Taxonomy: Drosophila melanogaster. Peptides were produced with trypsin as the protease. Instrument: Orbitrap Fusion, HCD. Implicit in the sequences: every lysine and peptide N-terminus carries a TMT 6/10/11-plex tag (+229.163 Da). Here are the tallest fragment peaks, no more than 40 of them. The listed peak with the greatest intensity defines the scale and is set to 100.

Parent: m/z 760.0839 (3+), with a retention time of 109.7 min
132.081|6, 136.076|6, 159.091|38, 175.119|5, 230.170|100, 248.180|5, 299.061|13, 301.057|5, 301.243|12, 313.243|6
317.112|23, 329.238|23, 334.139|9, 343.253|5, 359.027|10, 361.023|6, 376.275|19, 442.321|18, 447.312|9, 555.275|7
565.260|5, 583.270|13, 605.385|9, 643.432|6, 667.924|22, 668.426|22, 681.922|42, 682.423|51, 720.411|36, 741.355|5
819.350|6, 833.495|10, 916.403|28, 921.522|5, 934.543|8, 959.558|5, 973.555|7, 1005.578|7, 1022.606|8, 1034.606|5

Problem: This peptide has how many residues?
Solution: Length: 16 residues.

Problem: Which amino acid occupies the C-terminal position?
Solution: Glutamate (E)

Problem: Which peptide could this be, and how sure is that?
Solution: VLYDLTAKPPGTTEWE, high

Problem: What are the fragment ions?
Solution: y2 = 334.139 | y7 = 819.350 | y8 = 916.403 | b1 = 329.238 | b2 = 442.321 | b3 = 605.385 | b4 = 720.411 | b5 = 833.495 | b6 = 934.543 | b7 = 1005.578 | b8^2 = 681.922 | a1 = 301.243 | int PPGTTE = 583.270 | int LTAK = 643.432 | imm Y = 136.076 | imm W = 159.091 | whole tag = 230.170 | b8^2 isotope = 682.423

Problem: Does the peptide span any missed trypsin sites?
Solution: Missed cleavages: none.